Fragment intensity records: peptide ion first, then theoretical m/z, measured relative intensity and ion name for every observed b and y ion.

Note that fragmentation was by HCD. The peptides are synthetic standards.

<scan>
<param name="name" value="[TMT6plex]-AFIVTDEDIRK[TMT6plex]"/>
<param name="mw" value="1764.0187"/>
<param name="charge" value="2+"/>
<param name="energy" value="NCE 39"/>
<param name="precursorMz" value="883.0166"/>
<mass>301.207 376.276 445.269 448.276 532.377 561.360 645.461 660.428 760.488 761.476 876.503 889.530 1004.557 1005.545 1105.605 1120.572 1204.673 1317.758 1464.826</mass>
<rel>94 54 2 98 8 50 100 18 6 6 13 20 5 5 7 17 8 5 6</rel>
<ann>"b1+" "y1+" "y5++" "b2+" "y2+" "b3+" "y3+" "b4+" "y4+" "b5+" "b6+" "y5+" "y6+" "b7+" "y7+" "b8+" "y8+" "y9+" "y10+"</ann>
</scan>

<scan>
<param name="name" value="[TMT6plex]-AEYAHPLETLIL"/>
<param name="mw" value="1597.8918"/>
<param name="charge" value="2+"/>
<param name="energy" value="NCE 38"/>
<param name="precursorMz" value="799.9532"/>
<mass>245.186 301.207 430.250 449.735 506.277 570.798 593.313 621.322 664.350 677.864 734.406 801.409 1011.546</mass>
<rel>3 3 11 25 46 90 23 59 100 11 2 97 2</rel>
<ann>"y2+" "b1+" "b2+" "b6++" "b7++" "b8++" "b3+" "b9++" "b4+" "b10++" "b11++" "b5+" "b7+"</ann>
</scan>

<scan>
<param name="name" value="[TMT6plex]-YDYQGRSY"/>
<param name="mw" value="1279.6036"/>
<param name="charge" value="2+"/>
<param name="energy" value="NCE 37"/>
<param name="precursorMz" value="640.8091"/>
<mass>182.081 269.113 393.234 482.236 506.756 508.260 550.272 610.294 671.324 773.358 799.382 856.404 888.385</mass>
<rel>20 23 17 5 34 100 9 27 45 93 33 26 28</rel>
<ann>"y1+" "y2+" "b1+" "y4+" "b6++" "b2+" "b7++" "y5+" "b3+" "y6+" "b4+" "b5+" "y7+"</ann>
</scan>

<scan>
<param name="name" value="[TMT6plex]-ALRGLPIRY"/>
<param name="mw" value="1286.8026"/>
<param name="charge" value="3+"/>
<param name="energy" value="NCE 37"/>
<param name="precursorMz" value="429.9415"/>
<mass>182.081 274.663 285.700 301.207 314.211 338.182 370.753 414.291 419.279 437.767 451.266 475.821 494.309 548.319 627.414 661.403 718.425 740.498 837.551 950.635</mass>
<rel>9 16 24 32 20 7 100 32 42 2 18 36 6 98 1 8 30 3 1 1</rel>
<ann>"y1+" "y4++" "b3++" "b1+" "b4++" "y2+" "b5++" "b2+" "b6++" "y7++" "y3+" "b7++" "y8++" "y4+" "b4+" "y5+" "y6+" "b5+" "b6+" "b7+"</ann>
</scan>

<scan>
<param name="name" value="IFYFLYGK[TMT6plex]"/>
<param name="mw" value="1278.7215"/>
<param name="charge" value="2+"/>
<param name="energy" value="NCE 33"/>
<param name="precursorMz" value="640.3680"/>
<mass>261.160 376.276 424.223 433.297 571.292 596.361 684.376 709.445 856.513 1019.576</mass>
<rel>57 17 37 74 8 100 1 43 21 10</rel>
<ann>"b2+" "y1+" "b3+" "y2+" "b4+" "y3+" "b5+" "y4+" "y5+" "y6+"</ann>
</scan>

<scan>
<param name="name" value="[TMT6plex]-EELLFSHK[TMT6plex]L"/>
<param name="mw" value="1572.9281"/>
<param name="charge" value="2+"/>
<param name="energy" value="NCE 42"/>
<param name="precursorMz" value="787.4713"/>
<mass>359.213 488.255 489.360 601.339 626.419 713.451 714.424 721.924 860.519 861.492 948.524 973.603 1085.583 1215.730</mass>
<rel>43 100 43 80 24 28 61 3 21 36 22 10 6 3</rel>
<ann>"b1+" "b2+" "y2+" "b3+" "y3+" "y4+" "b4+" "b8++" "y5+" "b5+" "b6+" "y6+" "b7+" "y8+"</ann>
</scan>

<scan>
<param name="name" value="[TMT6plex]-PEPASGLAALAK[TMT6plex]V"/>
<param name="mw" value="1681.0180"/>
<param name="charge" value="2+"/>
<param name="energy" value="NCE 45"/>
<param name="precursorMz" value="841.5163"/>
<mass>327.223 456.266 475.344 546.381 553.318 624.355 659.465 711.387 730.502 768.409 801.540 881.493 914.624 952.530 1023.567 1136.651 1226.767</mass>
<rel>6 100 30 32 11 17 15 13 16 37 14 36 5 37 29 8 8</rel>
<ann>"b1+" "b2+" "y2+" "y3+" "b3+" "b4+" "y4+" "b5+" "y5+" "b6+" "y6+" "b7+" "y7+" "b8+" "b9+" "b10+" "y11+"</ann>
</scan>

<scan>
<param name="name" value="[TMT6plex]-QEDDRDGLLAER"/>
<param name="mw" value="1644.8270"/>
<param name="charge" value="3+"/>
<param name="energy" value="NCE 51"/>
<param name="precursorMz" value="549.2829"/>
<mass>175.119 304.162 358.229 375.199 437.217 465.262 487.271 488.283 494.730 522.775 523.241 579.783 580.289 601.367 602.298 658.388 717.325 773.415 1158.559</mass>
<rel>100 10 35 19 3 5 22 26 11 3 13 4 2 5 33 28 15 11 2</rel>
<ann>"y1+" "y2+" "b1+" "y3+" "b5++" "y8++" "b2+" "y4+" "b6++" "y9++" "b7++" "b8++" "y10++" "y5+" "b3+" "y6+" "b4+" "y7+" "b8+"</ann>
</scan>

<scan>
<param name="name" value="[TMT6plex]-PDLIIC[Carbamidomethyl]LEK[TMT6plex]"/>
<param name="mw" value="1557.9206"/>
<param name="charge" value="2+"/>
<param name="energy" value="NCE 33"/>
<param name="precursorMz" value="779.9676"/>
<mass>376.276 442.250 505.318 555.334 618.402 668.418 778.433 781.502 891.517 941.533 1004.601 1054.617 1117.685 1183.659 1232.712</mass>
<rel>44 100 17 34 14 50 44 31 43 11 15 7 34 12 2</rel>
<ann>"y1+" "b2+" "y2+" "b3+" "y3+" "b4+" "y4+" "b5+" "y5+" "b6+" "y6+" "b7+" "y7+" "b8+" "y8+"</ann>
</scan>

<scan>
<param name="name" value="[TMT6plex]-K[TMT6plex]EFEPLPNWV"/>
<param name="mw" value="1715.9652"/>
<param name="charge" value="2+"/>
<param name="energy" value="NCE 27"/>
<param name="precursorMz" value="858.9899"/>
<mass>304.166 418.208 515.261 545.321 587.428 601.863 650.389 707.411 716.471 725.398 800.450 854.441 863.539 992.582 1089.635 1202.719 1413.814</mass>
<rel>15 4 97 8 4 85 9 96 5 18 74 2 6 38 5 100 7</rel>
<ann>"y2+" "y3+" "y4+" "b5++" "b1+" "b6++" "b7++" "b8++" "b2+" "y6+" "b9++" "y7+" "b3+" "b4+" "b5+" "b6+" "b8+"</ann>
</scan>

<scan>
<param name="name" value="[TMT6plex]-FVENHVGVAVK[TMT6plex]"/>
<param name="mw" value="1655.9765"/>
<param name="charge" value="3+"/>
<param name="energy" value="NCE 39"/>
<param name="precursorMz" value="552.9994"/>
<mass>376.276 377.239 428.729 475.344 476.307 478.264 506.774 546.381 556.309 605.350 645.450 702.471 719.393 801.540 856.451</mass>
<rel>36 11 33 22 11 4 12 31 1 33 8 51 100 8 6</rel>
<ann>"y1+" "b1+" "b5++" "y2+" "b2+" "b6++" "b7++" "y3+" "b8++" "b3+" "y4+" "y5+" "b4+" "y6+" "b5+"</ann>
</scan>

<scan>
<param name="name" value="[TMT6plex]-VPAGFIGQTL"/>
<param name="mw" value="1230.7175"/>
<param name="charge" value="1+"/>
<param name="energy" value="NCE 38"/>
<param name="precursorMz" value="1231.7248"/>
<mass>132.102 233.150 329.239 426.291 497.328 554.350 701.418 814.502 871.524 903.493 999.582</mass>
<rel>1 3 100 7 12 21 22 5 3 3 3</rel>
<ann>"y1+" "y2+" "b1+" "b2+" "b3+" "b4+" "b5+" "b6+" "b7+" "y9+" "b8+"</ann>
</scan>